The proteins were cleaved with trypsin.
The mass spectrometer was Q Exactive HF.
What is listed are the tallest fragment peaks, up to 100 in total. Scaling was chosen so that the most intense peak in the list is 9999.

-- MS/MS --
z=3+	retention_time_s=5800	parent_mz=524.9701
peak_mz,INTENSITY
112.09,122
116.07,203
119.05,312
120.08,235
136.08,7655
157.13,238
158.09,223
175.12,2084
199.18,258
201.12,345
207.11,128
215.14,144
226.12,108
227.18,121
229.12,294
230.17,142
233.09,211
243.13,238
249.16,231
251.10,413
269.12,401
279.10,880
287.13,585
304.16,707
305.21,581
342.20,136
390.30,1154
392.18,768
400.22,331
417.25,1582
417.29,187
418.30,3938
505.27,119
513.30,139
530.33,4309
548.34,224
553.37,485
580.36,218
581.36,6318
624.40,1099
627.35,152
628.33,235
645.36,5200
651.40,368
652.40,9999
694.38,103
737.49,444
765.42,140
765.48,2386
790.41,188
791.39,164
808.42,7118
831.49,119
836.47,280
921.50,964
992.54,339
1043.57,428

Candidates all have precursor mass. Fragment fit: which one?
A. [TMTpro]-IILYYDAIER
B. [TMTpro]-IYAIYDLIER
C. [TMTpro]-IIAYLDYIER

B

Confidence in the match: 99%
Identified fragments:
112.09  Imm-R-NH3
136.08  Imm-Y
158.09  y_1-NH3
175.12  y_1
199.18  int. LI-CO
201.12  int. DL-CO
215.14  int. IE-CO
227.18  int. LI
229.12  int. DL
243.13  int. IE
251.10  int. YD-CO
279.10  int. YD
287.13  y_2-NH3
304.16  y_2
305.21  intact tag
342.20  int. DLI
390.30  a_1
392.18  int. IYD
400.22  y_3-NH3
417.25  y_3
418.30  b_1
505.27  int. IYDL
513.30  y_4-NH3
530.33  y_4
553.37  a_2
581.36  b_2
624.40  a_3
627.35  y_5-H2O
628.33  y_5-NH3
645.36  y_5
652.40  b_3
737.49  a_4
765.48  b_4
790.41  y_6-H2O
791.39  y_6-NH3
808.42  y_6
921.50  y_7
992.54  y_8
1043.57  b_6